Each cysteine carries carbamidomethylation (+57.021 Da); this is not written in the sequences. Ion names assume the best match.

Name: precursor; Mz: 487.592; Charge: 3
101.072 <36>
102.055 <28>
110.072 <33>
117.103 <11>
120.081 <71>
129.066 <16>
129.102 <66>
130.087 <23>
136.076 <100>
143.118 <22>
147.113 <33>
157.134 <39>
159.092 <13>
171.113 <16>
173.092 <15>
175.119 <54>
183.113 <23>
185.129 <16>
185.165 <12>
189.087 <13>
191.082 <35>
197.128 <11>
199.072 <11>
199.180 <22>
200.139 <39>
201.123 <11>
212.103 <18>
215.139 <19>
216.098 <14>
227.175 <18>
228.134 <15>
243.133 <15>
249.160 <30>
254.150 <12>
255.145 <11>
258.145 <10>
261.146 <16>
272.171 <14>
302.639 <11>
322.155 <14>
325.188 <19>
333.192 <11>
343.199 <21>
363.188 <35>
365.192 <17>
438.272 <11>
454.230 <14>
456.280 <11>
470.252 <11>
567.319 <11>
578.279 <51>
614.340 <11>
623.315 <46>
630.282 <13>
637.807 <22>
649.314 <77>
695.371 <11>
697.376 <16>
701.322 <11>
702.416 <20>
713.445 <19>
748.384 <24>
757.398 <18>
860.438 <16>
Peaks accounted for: 147.113 y(1) +K, 363.188 y(3) +SE, 578.279 y(5) +SQ, 649.314 y(6) +A, 748.384 y(7) +V, 171.113 b(2) +LG, 343.199 b(4) +TA, 456.280 b(5) +L, 129.102 y(1)-H2O, 130.087 y(1)-NH3, 258.145 y(2)-H2O, 173.092 y(3)-H2O++, 254.150 b(3)-H2O, 325.188 b(4)-H2O, 438.272 b(5)-H2O, 567.319 b(6)-H2O, 695.371 b(7)-H2O, 143.118 a(2), 101.072 immonium Q, 102.055 immonium E
Top candidate: LGTALEQVASQSEK - 0.99
Mods: none | Formula: C61H105N17O24 | Explained intensity: 35% | Bonds covered: 8 of 13 | Observed mass: 1459.754 Da | Residues the ladder does not order: L1-G2, T3-A4, E6-Q7, S10-Q11, S12-E13

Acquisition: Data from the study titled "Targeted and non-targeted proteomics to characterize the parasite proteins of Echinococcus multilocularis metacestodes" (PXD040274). Taxonomy: Echinococcus multilocularis. The proteins were cleaved with trypsin. Note that fragmentation was by HCD.